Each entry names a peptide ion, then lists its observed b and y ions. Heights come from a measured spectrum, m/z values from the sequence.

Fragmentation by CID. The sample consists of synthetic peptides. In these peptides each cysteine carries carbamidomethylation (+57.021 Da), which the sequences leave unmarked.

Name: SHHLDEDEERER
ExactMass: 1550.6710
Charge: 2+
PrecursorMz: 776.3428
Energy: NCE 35
Mass;RelativeIntensity;Ion
225.098;0.03;b2
304.162;0.13;y2
362.157;0.15;b3
417.191;0.03;y6 2+
417.672;0.03;b7 2+
460.263;0.20;y3
475.241;0.15;b4
481.712;0.06;y7 2+
589.305;0.30;y4
590.268;0.92;b5
595.768;0.02;y9 2+
624.766;0.06;b10 2+
664.297;1.00;y10 2+
689.287;0.10;b11 2+
718.348;0.94;y5
719.311;0.37;b6
732.827;0.09;y11 2+
833.375;0.25;y6
834.338;0.75;b7
962.417;1.00;y7
963.380;0.49;b8
1077.444;0.10;y8
1092.423;0.26;b9
1190.528;0.11;y9
1248.524;0.07;b10
1327.587;0.05;y10
1377.567;0.31;b11
$$$$

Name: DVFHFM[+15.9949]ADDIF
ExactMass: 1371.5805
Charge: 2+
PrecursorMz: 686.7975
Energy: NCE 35
Mass;RelativeIntensity;Ion
215.103;0.01;b2
279.170;0.03;y2
362.171;0.01;b3
394.197;0.01;y3
397.171;0.01;b6 2+
432.689;0.01;b7 2+
490.203;0.01;b8 2+
499.230;0.01;b4
506.216;0.01;y8 2+
509.224;0.01;y4
547.716;0.27;b9 2+
579.750;0.01;y9 2+
580.261;0.02;y5
604.258;1.00;b10 2+
629.284;0.01;y10 2+
646.298;0.01;b5
727.297;0.01;y6
793.334;0.06;b6
864.371;0.04;b7
874.365;0.01;y7
979.398;0.06;b8
1011.424;0.01;y8
1094.425;0.36;b9
1158.492;0.01;y9
1207.509;0.21;b10
1257.561;0.01;y10
$$$$

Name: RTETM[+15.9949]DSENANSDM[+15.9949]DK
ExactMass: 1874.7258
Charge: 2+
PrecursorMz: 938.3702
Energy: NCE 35
Mass;RelativeIntensity;Ion
387.199;0.08;b3
409.175;0.18;y3
524.202;0.04;y4
576.235;0.11;b10 2+
611.234;0.27;y5
621.233;0.03;y11 2+
676.773;0.10;b12 2+
694.751;0.06;y12 2+
725.277;0.09;y6
750.309;0.90;b6
796.314;0.23;y7
807.804;0.04;b14 2+
837.341;0.05;b7
910.357;0.09;y8
966.383;0.16;b8
1039.400;0.04;y9
1080.426;0.35;b9
1126.432;1.00;y10
1151.463;0.42;b10
1265.506;0.26;b11
1352.538;0.02;b12
1467.565;0.19;b13
1614.601;0.07;b14
1729.628;0.18;b15
$$$$

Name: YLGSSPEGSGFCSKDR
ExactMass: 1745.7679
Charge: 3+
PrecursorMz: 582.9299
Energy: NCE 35
Mass;RelativeIntensity;Ion
175.119;0.01;y1
277.155;0.07;b2
290.146;0.01;y2
333.155;0.01;y5 2+
334.176;0.01;b3
418.241;0.01;y3
421.208;0.01;b4
435.200;0.01;y7 2+
478.716;0.01;y8 2+
505.273;0.01;y4
507.227;0.01;y9 2+
508.240;0.01;b5
571.748;0.01;y10 2+
605.293;0.01;b6
620.275;0.04;y11 2+
663.791;0.05;y12 2+
665.304;0.01;y5
707.307;0.03;y13 2+
729.322;0.01;b14 2+
734.336;0.01;b7
735.818;1.00;y14 2+
786.835;0.01;b15 2+
791.357;0.01;b8
792.360;0.05;y15 2+
869.393;0.01;y7
935.411;0.01;b10
956.425;0.01;y8
1013.447;0.01;y9
1239.542;0.01;y11
$$$$

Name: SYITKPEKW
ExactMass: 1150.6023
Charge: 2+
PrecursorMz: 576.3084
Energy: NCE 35
Mass;RelativeIntensity;Ion
205.097;0.14;y1
251.103;0.52;b2
280.147;0.01;y4 2+
297.168;0.01;b5 2+
333.192;0.14;y2
344.195;0.03;y5 2+
364.187;0.15;b3
394.719;0.03;y6 2+
410.216;0.01;b7 2+
451.261;0.83;y7 2+
462.235;0.02;y3
465.234;0.28;b4
474.263;0.26;b8 2+
532.792;0.18;y8 2+
559.287;0.70;y4
593.329;0.05;b5
687.382;0.32;y5
690.382;0.01;b6
788.430;1.00;y6
819.425;0.14;b7
901.514;0.64;y7
947.520;0.45;b8
1064.578;0.01;y8
$$$$